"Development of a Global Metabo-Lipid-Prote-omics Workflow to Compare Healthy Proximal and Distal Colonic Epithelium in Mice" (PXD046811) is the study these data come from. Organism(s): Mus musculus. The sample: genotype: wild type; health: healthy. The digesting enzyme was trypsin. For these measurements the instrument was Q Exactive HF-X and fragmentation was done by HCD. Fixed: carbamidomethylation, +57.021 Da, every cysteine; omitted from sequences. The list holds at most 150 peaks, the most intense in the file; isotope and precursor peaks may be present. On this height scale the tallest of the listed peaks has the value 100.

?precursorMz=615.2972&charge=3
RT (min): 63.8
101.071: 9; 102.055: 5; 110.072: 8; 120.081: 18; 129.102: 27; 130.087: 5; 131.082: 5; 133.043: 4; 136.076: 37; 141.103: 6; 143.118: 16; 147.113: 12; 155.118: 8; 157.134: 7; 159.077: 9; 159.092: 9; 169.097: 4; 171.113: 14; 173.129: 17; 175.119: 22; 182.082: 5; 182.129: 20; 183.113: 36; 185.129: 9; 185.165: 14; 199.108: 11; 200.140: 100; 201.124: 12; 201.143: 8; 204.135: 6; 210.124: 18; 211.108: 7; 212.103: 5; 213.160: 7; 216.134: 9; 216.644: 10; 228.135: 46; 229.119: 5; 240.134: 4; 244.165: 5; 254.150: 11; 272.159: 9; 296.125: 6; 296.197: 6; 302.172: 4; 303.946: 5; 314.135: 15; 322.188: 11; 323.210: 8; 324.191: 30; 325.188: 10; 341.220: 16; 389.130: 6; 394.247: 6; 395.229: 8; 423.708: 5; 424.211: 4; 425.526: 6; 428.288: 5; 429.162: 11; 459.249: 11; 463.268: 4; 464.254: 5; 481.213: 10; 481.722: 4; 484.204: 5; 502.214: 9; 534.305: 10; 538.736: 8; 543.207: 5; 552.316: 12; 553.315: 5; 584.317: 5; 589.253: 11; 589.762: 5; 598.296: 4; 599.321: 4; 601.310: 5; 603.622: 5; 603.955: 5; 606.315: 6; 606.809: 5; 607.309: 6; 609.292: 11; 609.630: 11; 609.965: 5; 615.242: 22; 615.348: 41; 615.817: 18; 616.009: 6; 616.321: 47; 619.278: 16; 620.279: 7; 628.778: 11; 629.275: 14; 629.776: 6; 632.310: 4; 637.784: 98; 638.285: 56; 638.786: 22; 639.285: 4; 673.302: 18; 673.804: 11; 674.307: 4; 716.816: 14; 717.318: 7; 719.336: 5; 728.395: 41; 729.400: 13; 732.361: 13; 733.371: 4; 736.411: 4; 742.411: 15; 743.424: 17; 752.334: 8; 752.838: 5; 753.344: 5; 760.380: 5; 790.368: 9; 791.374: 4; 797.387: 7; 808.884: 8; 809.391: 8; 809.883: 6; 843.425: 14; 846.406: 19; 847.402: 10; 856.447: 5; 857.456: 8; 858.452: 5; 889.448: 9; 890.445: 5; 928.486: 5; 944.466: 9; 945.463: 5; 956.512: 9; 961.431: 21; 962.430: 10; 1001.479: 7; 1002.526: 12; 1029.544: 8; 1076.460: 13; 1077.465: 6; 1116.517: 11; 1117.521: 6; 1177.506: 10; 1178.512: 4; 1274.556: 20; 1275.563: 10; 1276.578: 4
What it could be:
  QVLASAPTDN[Deamidated]NLCHFR (very high)
Modified residues: deamidation on N10 | Molecular formula: C78H122N24O26S | Precursor error: +0.8 ppm | Measured neutral mass: 1842.870 Da | Order not shown by the fragments: Q1-V2
Marked peaks:
m/z 175.119: y1 +R
m/z 322.188: y2 +F
m/z 459.249: y3 +H
m/z 619.278: y4 +C
m/z 732.361: y5 +L
m/z 846.406: y6 +N
m/z 423.708: y6^2
m/z 961.431: y7 +N[Deamidated]
m/z 481.213: y7^2
m/z 1076.460: y8 +D
m/z 538.736: y8^2
m/z 1177.506: y9 +T
m/z 589.253: y9^2
m/z 1274.556: y10 +P
m/z 637.784: y10^2
m/z 673.302: y11^2 +A
m/z 716.816: y12^2 +S
m/z 752.334: y13^2 +A
m/z 808.884: y14^2 +L
m/z 228.135: b2 +QV
m/z 341.220: b3 +L
m/z 628.778: y10-H2O^2
m/z 629.275: y10-NH3^2
m/z 210.124: b2-H2O
m/z 211.108: b2-NH3
m/z 323.210: b3-H2O
m/z 324.191: b3-NH3
m/z 394.247: b4-H2O
m/z 395.229: b4-NH3
m/z 552.316: b6-H2O
m/z 101.071: a1
m/z 200.140: a2
m/z 609.292: prec-H2O^3
m/z 131.082: internal AS-CO
m/z 141.103: internal AP-CO
m/z 157.134: internal LA-CO
m/z 159.077: internal AS
m/z 169.097: internal AP
m/z 171.113: internal PT-CO
m/z 185.129: internal LA
m/z 185.165: internal VL-CO
m/z 199.108: internal PT
m/z 213.160: internal VL
m/z 254.150: internal LAS-H2O
m/z 272.159: internal LAS
m/z 296.125: internal PTD-H2O
m/z 314.135: internal PTD
m/z 429.162: internal PTDN[Deamidated]
m/z 543.207: internal PTDN[Deamidated]N
m/z 110.072: Imm-H
m/z 120.081: Imm-F
m/z 133.043: Imm-C(cam)
m/z 201.143: a2 M+1
m/z 424.211: y6^2 M+1
m/z 553.315: b6-H2O M+1
m/z 609.630: prec-H2O^3 M+1
m/z 609.965: prec-H2O^3 M+2
m/z 620.279: y4 M+1
m/z 629.776: y10-NH3^2 M+1
m/z 638.285: y10^2 M+1
m/z 638.786: y10^2 M+2
m/z 639.285: y10^2 M+3
m/z 673.804: y11^2 M+1
m/z 674.307: y11^2 M+2
m/z 717.318: y12^2 M+1
m/z 733.371: y5 M+1
m/z 752.838: y13^2 M+1
m/z 753.344: y13^2 M+2
m/z 809.391: y14^2 M+1
m/z 847.402: y6 M+1
m/z 962.430: y7 M+1
m/z 1077.465: y8 M+1
m/z 1178.512: y9 M+1
m/z 1275.563: y10 M+1